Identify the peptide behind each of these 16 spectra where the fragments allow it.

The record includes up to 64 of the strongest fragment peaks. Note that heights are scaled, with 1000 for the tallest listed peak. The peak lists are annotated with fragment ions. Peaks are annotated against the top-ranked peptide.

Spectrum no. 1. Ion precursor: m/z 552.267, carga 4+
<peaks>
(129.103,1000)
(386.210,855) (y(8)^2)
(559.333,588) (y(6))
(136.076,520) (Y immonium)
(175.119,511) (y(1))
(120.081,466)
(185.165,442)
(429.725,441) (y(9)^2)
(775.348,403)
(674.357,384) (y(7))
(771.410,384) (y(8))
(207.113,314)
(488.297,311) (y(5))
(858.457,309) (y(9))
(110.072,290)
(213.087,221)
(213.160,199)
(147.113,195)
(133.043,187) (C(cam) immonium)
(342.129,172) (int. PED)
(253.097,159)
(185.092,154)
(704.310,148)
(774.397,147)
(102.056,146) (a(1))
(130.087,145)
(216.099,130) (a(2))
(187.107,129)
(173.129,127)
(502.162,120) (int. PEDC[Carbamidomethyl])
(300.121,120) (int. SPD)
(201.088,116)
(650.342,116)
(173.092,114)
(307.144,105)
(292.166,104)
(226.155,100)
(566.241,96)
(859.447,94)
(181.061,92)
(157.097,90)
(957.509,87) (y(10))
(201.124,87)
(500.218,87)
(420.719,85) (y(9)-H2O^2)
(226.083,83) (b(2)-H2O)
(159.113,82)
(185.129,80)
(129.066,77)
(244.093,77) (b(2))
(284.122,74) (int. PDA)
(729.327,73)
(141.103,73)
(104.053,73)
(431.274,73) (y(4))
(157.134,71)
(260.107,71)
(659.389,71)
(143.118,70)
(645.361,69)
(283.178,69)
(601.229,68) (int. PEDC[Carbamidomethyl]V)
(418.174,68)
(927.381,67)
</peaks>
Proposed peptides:
  ENYKPEDC[Carbamidomethyl]VIVSPDAGGAKR isolated at M+1	85%
Explained intensity: 46%; Taxon: Neurospora crassa

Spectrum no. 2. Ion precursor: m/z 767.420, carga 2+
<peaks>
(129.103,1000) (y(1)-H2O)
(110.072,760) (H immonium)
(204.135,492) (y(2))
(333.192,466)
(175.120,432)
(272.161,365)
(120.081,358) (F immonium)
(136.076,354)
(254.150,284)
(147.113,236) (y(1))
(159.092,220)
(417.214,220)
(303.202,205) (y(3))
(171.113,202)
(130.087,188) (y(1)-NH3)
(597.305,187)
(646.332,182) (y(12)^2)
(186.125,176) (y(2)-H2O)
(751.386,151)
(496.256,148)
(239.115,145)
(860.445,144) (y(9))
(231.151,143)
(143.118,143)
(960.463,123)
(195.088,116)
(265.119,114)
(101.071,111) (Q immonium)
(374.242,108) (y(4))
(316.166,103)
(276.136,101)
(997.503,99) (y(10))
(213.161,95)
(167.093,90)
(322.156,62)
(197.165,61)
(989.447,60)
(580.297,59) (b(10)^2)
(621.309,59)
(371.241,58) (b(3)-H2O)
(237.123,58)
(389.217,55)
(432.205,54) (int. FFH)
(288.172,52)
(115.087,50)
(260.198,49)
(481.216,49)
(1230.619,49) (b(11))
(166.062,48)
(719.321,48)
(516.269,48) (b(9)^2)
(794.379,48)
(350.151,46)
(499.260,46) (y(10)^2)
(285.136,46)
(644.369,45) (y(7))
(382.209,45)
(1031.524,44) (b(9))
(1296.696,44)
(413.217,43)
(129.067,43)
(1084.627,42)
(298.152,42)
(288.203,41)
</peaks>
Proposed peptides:
  KIFFHTDAAQAVGK isolated at M+1	99%
Explained intensity: 46%; Taxon: Neurospora crassa

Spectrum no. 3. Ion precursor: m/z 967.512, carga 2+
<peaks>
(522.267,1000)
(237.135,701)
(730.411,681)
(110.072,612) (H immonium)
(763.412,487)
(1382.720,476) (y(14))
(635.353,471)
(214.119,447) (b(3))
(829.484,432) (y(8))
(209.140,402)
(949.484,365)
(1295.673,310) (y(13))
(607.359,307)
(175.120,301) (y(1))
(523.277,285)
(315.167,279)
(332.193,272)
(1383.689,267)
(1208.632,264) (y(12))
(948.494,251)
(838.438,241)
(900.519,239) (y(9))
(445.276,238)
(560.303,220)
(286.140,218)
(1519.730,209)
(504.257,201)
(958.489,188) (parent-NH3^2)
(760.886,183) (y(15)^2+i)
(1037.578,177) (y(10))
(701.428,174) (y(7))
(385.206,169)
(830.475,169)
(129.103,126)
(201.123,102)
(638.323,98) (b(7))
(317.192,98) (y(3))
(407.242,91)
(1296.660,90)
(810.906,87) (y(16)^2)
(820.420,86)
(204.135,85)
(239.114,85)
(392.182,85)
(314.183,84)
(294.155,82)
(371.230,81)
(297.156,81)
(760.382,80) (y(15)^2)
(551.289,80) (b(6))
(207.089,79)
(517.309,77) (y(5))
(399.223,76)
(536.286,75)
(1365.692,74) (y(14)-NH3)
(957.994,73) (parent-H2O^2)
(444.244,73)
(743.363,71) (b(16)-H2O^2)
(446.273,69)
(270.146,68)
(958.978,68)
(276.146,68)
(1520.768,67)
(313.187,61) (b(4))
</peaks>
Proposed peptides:
  GGVVTHSSGNHAQALSLAAR isolated at M+1	99%
Explained intensity: 33%; Taxon: Neurospora crassa

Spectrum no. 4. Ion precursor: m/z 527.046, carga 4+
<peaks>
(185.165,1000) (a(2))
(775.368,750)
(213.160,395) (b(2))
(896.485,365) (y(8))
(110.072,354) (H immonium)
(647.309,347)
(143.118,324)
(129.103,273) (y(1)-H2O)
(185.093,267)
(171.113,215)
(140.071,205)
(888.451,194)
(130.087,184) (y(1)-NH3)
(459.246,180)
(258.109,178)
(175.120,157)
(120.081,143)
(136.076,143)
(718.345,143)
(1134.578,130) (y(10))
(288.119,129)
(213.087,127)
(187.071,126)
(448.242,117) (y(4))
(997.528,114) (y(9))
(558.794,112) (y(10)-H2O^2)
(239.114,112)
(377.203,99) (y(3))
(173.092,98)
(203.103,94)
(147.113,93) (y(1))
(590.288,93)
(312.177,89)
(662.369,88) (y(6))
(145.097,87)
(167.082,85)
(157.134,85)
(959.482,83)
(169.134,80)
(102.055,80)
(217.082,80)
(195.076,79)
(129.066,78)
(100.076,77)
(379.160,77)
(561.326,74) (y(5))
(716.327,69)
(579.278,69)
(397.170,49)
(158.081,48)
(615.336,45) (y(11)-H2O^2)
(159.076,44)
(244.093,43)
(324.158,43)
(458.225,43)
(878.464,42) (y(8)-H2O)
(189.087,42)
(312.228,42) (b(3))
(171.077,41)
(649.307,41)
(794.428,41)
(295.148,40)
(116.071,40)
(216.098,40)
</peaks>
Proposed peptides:
  VIVATSSSLIHTPHTLASE[Methyl]K	90%
Explained intensity: 38%; Taxon: Neurospora crassa

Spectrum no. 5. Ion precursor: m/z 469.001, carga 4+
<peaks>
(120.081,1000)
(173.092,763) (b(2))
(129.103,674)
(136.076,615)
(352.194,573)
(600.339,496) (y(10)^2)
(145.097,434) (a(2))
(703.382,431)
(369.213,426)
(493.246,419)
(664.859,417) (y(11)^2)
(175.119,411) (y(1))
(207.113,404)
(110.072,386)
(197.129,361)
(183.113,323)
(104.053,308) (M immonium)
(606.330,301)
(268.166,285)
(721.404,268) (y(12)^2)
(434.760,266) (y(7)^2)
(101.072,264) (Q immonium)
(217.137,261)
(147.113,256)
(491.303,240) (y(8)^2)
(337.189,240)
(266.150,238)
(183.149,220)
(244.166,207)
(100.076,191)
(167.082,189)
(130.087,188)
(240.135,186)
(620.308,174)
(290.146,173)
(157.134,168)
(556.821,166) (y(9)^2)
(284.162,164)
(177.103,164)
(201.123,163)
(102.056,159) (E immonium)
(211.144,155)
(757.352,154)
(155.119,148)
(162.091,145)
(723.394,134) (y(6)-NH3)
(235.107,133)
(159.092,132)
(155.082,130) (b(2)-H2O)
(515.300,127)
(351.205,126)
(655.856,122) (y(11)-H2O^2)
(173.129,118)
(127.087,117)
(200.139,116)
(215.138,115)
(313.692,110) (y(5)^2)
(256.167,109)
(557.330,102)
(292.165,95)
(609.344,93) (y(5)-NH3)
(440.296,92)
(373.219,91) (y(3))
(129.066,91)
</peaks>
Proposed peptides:
  ATQMLESMIKNPRPTR	99%
Explained intensity: 30%; Taxon: Neurospora crassa; Cleavage: one end was not made by the enzyme

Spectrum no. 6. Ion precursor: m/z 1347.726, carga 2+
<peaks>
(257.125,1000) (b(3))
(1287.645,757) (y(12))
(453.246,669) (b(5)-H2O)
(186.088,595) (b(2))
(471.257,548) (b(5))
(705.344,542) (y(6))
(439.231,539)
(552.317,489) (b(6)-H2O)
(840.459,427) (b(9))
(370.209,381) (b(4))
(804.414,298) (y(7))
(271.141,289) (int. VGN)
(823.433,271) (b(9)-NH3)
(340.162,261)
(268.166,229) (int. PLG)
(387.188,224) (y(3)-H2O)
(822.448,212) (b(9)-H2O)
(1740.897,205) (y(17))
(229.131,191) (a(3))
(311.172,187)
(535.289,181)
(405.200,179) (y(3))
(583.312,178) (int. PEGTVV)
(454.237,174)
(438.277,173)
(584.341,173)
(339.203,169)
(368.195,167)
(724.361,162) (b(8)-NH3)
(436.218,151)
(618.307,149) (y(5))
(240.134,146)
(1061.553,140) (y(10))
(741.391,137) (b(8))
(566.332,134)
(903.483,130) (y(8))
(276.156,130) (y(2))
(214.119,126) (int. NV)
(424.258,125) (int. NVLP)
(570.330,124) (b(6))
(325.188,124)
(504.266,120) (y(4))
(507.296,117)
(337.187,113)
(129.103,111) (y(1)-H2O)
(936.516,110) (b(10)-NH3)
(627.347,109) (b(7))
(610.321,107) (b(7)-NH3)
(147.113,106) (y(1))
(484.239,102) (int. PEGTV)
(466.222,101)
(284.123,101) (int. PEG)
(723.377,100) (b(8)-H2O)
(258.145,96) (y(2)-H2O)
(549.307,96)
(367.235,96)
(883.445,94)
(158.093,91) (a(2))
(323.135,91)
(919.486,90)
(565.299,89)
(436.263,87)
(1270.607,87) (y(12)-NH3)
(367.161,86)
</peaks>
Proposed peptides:
  NAALTVGNVLPLGSVPEGTVVSNVEEK isolated at M+1	99%
Explained intensity: 74%; Taxon: Neurospora crassa

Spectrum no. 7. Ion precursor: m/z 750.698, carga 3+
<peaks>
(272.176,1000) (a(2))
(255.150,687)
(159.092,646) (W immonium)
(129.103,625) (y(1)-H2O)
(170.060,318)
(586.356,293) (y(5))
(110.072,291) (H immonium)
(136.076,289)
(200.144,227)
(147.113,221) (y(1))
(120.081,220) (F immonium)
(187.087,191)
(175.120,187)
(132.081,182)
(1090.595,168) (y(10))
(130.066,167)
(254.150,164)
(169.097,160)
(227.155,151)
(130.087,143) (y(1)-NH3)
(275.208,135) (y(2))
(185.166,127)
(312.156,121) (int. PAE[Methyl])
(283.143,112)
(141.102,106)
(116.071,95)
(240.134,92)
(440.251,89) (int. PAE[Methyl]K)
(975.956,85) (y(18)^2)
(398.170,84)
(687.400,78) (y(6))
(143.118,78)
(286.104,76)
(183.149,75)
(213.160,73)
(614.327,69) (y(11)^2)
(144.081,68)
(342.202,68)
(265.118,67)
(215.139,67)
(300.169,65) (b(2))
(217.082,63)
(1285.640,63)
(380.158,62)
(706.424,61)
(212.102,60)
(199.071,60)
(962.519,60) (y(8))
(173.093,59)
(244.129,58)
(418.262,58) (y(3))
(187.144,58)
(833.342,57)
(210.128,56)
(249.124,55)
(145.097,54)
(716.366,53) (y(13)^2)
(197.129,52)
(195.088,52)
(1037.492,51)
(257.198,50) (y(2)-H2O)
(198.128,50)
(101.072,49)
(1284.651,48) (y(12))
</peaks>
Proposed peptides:
  WIDTSSEFGHGAFQTPAE[Methyl]KK	90%
Explained intensity: 48%; Taxon: Neurospora crassa

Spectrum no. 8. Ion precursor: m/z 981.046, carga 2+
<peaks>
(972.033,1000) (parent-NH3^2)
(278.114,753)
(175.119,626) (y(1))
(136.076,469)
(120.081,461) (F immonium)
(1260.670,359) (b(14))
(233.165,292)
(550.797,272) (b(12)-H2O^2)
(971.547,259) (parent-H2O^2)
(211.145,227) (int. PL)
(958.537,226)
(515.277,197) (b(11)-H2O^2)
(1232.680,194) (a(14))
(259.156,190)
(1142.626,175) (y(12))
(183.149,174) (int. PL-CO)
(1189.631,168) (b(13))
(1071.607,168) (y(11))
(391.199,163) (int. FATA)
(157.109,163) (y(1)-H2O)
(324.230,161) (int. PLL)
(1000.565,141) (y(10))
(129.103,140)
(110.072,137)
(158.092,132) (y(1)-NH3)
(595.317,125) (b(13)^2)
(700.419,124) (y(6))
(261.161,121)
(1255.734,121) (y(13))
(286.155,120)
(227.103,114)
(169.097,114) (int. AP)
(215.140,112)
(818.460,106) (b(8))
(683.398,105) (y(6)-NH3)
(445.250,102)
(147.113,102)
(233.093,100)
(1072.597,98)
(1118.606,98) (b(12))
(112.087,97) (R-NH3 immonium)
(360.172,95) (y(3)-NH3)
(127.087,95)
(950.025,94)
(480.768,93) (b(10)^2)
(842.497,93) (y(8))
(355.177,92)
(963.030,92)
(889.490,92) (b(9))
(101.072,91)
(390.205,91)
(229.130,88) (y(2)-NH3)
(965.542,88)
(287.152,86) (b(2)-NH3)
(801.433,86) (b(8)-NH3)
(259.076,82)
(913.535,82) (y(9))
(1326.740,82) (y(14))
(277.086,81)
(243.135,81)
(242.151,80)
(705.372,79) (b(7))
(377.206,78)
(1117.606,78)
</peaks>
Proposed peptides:
  RFATASALAASAAAPLLMAR isolated at M+1	99%
Explained intensity: 62%; Taxon: Neurospora crassa

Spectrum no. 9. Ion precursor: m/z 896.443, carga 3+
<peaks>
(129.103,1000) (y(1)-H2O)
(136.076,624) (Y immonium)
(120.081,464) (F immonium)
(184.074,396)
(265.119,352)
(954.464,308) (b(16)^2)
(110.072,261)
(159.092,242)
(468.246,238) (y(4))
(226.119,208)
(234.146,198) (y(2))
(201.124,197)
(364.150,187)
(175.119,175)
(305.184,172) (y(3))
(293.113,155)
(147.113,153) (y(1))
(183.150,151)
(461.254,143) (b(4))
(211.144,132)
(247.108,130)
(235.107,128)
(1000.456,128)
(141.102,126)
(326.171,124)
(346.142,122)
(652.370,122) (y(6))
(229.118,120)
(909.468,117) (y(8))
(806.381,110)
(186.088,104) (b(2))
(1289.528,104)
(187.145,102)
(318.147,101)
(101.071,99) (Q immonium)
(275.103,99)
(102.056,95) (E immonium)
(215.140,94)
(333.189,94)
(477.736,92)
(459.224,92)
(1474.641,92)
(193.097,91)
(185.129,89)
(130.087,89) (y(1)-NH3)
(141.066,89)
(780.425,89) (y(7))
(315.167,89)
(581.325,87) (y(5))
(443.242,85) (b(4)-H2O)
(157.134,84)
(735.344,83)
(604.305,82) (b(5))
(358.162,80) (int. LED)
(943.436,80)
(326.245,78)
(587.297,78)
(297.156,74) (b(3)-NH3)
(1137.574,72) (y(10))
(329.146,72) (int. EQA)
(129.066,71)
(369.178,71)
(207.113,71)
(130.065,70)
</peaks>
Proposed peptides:
  ANKFE[Methyl]GDKEQFLEDLEQALYASK	65%
  ANKFEGDKEQFLE[Methyl]DLEQALYASK	10%
  ANKFEGDKE[Methyl]QFLEDLEQALYASK	10%
Taxon: Neurospora crassa

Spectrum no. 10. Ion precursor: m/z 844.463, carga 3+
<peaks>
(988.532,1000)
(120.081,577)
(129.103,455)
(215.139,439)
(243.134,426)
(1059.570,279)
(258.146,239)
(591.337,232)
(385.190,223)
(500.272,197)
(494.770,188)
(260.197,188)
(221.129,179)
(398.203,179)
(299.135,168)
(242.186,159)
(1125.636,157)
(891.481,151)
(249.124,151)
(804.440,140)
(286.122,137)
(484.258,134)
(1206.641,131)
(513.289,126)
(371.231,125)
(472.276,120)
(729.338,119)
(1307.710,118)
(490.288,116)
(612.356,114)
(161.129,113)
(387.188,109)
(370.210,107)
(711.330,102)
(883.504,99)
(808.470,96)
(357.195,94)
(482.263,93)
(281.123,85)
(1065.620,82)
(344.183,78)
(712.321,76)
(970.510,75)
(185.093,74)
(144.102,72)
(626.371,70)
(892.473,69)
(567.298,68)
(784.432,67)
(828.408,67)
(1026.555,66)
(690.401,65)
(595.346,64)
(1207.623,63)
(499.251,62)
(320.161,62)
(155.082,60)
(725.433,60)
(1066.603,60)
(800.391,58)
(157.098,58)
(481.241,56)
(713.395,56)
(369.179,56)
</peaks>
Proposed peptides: no reliable match

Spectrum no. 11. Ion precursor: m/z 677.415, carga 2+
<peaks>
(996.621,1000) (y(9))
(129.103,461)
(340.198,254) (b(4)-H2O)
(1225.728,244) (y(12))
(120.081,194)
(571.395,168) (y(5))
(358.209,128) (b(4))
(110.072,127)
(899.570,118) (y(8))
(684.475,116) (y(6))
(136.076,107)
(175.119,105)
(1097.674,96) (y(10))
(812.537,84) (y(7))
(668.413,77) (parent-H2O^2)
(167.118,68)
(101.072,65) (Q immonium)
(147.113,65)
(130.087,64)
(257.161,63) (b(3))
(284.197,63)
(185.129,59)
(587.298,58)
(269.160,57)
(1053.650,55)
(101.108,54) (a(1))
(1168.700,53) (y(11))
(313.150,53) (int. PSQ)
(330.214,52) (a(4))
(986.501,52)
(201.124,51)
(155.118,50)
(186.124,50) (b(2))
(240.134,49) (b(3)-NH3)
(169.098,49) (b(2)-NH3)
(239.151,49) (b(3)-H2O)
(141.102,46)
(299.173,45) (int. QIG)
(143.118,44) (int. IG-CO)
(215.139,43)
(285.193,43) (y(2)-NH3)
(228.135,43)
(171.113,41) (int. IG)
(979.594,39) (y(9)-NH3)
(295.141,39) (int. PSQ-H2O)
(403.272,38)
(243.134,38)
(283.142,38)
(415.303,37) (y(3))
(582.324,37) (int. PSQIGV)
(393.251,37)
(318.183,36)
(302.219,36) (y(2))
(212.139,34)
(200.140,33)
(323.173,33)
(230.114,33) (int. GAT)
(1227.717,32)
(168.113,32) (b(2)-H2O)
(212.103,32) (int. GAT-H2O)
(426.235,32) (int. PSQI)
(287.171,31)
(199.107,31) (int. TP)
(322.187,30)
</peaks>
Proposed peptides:
  KGATPSQIGVILR[Methyl]	55%

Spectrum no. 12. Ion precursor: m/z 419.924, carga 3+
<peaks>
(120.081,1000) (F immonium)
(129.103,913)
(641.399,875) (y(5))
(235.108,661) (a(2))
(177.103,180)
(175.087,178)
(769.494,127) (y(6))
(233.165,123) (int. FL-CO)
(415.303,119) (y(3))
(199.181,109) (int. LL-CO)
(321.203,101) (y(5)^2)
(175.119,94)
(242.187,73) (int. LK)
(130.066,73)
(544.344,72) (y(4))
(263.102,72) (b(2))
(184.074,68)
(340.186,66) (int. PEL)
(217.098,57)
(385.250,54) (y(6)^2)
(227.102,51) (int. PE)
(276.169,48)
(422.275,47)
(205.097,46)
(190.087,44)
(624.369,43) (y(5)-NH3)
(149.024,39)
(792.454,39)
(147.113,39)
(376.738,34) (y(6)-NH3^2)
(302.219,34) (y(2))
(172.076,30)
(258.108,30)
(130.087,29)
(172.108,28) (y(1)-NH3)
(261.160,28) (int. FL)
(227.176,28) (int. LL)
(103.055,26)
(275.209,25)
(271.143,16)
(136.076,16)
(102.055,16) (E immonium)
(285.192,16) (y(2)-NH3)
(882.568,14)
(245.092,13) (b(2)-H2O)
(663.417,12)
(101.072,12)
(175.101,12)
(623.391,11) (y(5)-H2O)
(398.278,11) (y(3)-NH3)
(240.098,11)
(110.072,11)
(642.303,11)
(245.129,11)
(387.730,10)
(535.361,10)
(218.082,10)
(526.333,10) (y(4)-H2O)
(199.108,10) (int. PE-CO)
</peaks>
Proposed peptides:
  DFLLKPELLR[Methyl]	85%
Explained intensity: 64%; Taxon: Neurospora crassa

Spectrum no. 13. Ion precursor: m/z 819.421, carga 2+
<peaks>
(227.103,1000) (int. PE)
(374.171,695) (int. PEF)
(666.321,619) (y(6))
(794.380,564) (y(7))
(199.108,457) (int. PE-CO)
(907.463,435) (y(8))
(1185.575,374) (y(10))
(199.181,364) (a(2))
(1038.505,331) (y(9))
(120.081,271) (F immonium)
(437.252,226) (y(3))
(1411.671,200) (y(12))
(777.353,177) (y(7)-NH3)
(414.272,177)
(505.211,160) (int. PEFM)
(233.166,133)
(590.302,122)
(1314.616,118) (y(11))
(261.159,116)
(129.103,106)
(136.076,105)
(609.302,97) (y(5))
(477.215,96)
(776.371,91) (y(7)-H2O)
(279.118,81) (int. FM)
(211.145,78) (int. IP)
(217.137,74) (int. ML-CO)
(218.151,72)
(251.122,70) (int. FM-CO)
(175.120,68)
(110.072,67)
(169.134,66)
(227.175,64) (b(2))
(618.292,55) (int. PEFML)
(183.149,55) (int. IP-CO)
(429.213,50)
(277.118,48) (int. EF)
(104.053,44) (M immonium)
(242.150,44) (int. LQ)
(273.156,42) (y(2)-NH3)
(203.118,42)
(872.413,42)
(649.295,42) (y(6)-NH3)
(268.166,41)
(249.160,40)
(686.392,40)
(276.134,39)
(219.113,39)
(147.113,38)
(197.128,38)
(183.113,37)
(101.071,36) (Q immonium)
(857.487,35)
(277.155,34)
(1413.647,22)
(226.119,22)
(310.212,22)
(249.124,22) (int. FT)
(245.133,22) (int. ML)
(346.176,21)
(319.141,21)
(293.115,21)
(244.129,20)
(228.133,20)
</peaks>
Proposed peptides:
  IIPEFMLQGGDFTR[Methyl]	50%
  IIPEFMLQGGD[Methyl]FTR	10%

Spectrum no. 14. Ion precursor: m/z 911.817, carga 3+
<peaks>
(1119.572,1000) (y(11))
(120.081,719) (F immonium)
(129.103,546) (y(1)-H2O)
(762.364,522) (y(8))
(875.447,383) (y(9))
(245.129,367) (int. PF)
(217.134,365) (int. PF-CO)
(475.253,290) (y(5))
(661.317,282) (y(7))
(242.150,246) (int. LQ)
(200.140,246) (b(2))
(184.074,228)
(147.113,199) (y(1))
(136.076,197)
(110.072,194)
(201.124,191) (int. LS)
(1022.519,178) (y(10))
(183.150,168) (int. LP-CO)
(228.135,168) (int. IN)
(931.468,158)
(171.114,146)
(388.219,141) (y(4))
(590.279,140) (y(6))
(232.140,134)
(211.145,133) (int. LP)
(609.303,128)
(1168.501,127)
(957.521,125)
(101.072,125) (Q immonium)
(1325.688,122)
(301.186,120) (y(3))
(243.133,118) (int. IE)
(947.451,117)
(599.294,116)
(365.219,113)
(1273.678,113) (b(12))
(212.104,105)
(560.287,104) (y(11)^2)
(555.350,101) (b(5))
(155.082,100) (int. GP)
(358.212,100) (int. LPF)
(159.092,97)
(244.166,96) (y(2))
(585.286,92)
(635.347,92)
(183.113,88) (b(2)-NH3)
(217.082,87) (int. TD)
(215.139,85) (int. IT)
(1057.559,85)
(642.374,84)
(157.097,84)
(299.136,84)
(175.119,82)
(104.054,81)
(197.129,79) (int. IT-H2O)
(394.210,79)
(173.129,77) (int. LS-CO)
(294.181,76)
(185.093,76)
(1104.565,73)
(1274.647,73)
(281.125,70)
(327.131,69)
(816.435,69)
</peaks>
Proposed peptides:
  AKIELSSSLQTDINLPFITADSSGPK isolated at M+1	80%
  AKIELSSSLQTDIN[Deamidated]LPFITADSSGPK	10%
  AKIELSSSLQ[Deamidated]TDINLPFITADSSGPK	5%
Taxon: Neurospora crassa

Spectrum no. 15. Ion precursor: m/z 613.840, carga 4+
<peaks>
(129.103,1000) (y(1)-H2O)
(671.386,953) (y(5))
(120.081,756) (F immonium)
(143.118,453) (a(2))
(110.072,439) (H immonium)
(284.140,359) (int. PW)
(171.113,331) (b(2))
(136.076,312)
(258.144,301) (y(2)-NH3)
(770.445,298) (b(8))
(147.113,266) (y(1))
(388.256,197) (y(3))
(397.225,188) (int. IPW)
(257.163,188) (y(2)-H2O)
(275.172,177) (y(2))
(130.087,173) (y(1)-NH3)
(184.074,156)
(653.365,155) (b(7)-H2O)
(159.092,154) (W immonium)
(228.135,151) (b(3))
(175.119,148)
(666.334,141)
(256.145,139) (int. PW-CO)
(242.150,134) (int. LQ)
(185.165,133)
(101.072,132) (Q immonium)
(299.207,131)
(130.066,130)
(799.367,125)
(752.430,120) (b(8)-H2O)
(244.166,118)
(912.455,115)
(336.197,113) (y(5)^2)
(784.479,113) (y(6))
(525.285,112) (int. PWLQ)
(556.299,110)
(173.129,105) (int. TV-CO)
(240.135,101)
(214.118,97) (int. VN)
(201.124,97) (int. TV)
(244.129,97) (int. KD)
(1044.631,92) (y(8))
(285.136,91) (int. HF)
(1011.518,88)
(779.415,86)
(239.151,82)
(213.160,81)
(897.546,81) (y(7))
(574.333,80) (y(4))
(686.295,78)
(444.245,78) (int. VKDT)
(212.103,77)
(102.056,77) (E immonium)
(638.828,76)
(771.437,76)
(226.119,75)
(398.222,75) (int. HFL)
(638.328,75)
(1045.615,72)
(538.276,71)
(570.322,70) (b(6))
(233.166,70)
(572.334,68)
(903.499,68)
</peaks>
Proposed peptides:
  VAGVKDTVVNEGTHFLIPWLQK isolated at M+1	90%
  VAGVKDTVVN[Deamidated]EGTHFLIPWLQK	5%
Explained intensity: 75%; Taxon: Neurospora crassa

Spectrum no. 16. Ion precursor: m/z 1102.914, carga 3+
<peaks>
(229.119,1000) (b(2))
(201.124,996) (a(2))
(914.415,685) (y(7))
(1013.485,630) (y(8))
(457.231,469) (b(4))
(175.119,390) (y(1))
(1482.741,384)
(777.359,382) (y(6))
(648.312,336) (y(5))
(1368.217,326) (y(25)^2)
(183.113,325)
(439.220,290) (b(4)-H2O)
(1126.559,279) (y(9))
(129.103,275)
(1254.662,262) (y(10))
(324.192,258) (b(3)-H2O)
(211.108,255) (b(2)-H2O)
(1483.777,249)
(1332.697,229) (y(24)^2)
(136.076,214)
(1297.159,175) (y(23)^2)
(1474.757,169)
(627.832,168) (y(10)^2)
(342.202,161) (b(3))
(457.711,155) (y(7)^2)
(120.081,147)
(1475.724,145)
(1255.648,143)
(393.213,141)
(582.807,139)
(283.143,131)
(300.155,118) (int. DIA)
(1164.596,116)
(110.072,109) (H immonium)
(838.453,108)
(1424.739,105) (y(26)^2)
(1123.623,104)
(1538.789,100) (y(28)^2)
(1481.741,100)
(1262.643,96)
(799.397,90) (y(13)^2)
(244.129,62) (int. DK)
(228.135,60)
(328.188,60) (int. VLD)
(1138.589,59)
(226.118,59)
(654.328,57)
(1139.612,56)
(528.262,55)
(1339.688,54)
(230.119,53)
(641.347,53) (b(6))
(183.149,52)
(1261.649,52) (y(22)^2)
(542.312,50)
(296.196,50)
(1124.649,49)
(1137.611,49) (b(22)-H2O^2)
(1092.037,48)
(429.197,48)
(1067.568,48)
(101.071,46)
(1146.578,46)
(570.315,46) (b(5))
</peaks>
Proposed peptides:
  EVLDIAAAAIRPGITTDDLDKIVHEAC[Carbamidomethyl]IER isolated at M+2	99%
Explained intensity: 68%; Taxon: Neurospora crassa

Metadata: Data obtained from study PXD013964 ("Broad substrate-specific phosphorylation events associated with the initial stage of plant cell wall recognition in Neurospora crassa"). The analysed material came from Neurospora crassa. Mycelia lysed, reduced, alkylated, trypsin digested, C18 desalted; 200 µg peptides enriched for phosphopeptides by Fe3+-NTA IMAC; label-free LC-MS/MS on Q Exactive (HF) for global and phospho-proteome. The sample: strain: FGSC 2489; genotype: wild type; medium: Vogel's salts, pre-grown on 2% sucrose; treatment: D-galacturonic acid + L-rhamnose; dose: 1 mM each; time: 2 minute. Digestion: trypsin.